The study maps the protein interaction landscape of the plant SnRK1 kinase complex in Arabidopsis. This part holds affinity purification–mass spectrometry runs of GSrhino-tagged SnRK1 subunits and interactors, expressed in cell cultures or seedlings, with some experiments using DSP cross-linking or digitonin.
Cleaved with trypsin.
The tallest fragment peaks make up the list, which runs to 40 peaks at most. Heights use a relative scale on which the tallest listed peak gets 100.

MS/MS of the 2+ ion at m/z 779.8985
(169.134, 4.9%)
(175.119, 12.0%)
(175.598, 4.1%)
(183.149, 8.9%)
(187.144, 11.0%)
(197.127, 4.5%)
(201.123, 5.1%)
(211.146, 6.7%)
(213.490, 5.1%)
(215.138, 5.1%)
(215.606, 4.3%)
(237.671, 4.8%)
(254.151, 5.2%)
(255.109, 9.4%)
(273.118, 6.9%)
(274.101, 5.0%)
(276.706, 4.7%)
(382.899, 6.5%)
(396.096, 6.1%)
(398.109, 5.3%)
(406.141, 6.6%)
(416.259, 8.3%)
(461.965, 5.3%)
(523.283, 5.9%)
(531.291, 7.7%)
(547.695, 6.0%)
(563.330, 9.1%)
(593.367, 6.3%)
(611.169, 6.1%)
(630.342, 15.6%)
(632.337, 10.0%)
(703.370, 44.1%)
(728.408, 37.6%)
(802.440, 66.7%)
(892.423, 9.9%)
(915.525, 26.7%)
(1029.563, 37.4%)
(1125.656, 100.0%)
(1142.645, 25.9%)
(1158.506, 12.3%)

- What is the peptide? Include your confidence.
  EGSC[+57.0215]PLLVATDVAAR [near certain]

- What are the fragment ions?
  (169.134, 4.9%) ?
(175.119, 12.0%) y1
(175.598, 4.1%) ?
(183.149, 8.9%) int PL-CO
(187.144, 11.0%) ?
(197.127, 4.5%) ?
(201.123, 5.1%) ?
(211.146, 6.7%) int PL
(213.490, 5.1%) ?
(215.138, 5.1%) ?
(215.606, 4.3%) ?
(237.671, 4.8%) ?
(254.151, 5.2%) ?
(255.109, 9.4%) ?
(273.118, 6.9%) ?
(274.101, 5.0%) b3
(276.706, 4.7%) ?
(382.899, 6.5%) ?
(396.096, 6.1%) ?
(398.109, 5.3%) ?
(406.141, 6.6%) ?
(416.259, 8.3%) y4
(461.965, 5.3%) ?
(523.283, 5.9%) ?
(531.291, 7.7%) y5
(547.695, 6.0%) ?
(563.330, 9.1%) y11++
(593.367, 6.3%) ?
(611.169, 6.1%) ?
(630.342, 15.6%) ?
(632.337, 10.0%) y6
(703.370, 44.1%) y7
(728.408, 37.6%) ?
(802.440, 66.7%) y8
(892.423, 9.9%) ?
(915.525, 26.7%) y9
(1029.563, 37.4%) ?
(1125.656, 100.0%) y11
(1142.645, 25.9%) ?
(1158.506, 12.3%) ?

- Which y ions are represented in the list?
  y1, y4, y5, y6, y7, y8, y9 and y11.